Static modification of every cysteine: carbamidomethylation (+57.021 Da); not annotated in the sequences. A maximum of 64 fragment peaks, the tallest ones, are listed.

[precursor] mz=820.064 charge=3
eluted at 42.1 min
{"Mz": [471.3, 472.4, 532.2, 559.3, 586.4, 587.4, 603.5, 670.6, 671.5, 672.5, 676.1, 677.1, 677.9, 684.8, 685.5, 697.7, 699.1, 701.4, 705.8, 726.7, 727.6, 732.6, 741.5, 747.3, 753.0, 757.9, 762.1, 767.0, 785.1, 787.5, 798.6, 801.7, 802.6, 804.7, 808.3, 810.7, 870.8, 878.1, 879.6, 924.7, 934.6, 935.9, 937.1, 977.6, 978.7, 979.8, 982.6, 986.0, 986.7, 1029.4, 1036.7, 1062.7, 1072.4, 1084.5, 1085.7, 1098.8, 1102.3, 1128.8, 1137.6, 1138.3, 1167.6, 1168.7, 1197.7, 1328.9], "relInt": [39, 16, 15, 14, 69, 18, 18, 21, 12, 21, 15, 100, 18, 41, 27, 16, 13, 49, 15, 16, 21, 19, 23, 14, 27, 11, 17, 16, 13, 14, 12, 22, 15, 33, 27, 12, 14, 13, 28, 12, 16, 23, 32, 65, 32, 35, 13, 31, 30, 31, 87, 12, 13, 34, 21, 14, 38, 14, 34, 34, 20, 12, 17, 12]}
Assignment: ALAMTTDCNARYLYLDPEVGGK
Conf.: 0.99
Formula: C106H168N28O35S2; Calculated monoisotopic mass: 2457.1668 Da; Share of listed intensity explained: 35%; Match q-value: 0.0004; From protein: Phosphoribosylformylglycinamidine synthase subunit PurL (purL, P12042); Position in protein: 457-478; Measured neutral mass: 2457.170 Da; Stretches of unproven order: A1-L2, C8-A10, Y14-L15, P17-K22
What each peak is:
m/z 586.4: y6
m/z 587.4: y6 isotope
m/z 603.5: b11 2+
m/z 684.8: b12 2+
m/z 701.4: y7
m/z 705.8: y12 2+
m/z 878.1: y15 2+
m/z 879.6: b15 2+
m/z 935.9: y16 2+
m/z 937.1: b16 2+
m/z 977.6: y9
m/z 978.7: y9 isotope
m/z 1036.7: y18 2+
m/z 1102.3: y19 2+
m/z 1137.6: y20 2+

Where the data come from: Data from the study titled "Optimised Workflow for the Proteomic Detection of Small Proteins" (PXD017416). Species: Bacillus subtilis subsp. subtilis str. 168. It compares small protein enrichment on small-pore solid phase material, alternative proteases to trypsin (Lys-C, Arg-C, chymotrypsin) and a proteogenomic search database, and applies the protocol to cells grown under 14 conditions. Experimental condition: strain: 168 trp+; material: cells (intracellular proteins); extract: Lys-C digest; method: LTQ Orbitrap Elite, CID. Cleavage enzyme: trypsin. Peptides were fragmented with CID. Fragment masses are of low resolution, good to about 0.5 m/z.